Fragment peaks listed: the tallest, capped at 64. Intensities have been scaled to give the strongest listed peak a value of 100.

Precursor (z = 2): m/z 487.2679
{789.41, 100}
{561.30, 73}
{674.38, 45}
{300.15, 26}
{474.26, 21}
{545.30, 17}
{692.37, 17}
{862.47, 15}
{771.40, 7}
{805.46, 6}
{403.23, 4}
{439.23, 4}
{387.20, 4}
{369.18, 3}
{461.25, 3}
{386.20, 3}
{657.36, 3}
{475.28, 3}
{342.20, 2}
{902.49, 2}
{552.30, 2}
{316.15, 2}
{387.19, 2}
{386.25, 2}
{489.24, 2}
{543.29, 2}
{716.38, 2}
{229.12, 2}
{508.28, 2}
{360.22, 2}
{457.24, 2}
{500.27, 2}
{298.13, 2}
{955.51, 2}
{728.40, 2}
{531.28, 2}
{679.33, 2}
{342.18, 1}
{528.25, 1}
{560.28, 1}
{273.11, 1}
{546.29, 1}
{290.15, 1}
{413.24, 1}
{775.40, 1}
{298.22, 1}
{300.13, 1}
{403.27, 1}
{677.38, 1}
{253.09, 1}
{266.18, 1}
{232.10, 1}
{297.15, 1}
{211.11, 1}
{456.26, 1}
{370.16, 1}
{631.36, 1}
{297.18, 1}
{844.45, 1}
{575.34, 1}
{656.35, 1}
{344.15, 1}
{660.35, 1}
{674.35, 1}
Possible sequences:
#1 ALDLSALDR, 99%
Modified residues: none
Formula: C41H72N12O15
Theoretical neutral mass: 972.5240 Da
Error: -2.8 ppm
Bond coverage: 7 of 8
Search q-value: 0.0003
Fragment assignments: 229.12 is int(LD); 290.15 is y2+; 300.15 is b3+; 316.15 is int(DLS); 342.20 is int(LDL); 386.20 is y3-NH3+; 387.19 is int(DLSA); 403.23 is y3+; 413.24 is b4+; 456.26 is y4-H2O+; 457.24 is y4-NH3+; 474.26 is y4+; 500.27 is b5+; 543.29 is y5-H2O+; 561.30 is y5+; 674.38 is y6+; 771.40 is y7-H2O+; 789.41 is y7+; 902.49 is y8+

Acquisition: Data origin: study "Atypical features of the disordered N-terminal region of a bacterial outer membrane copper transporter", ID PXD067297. The sample was prepared from Caulobacter vibrioides NA1000. Recorded for this sample: strain: NA1000; medium: PYE. Proteolysis was carried out with trypsin. Analysis was carried out on timsTOF Pro.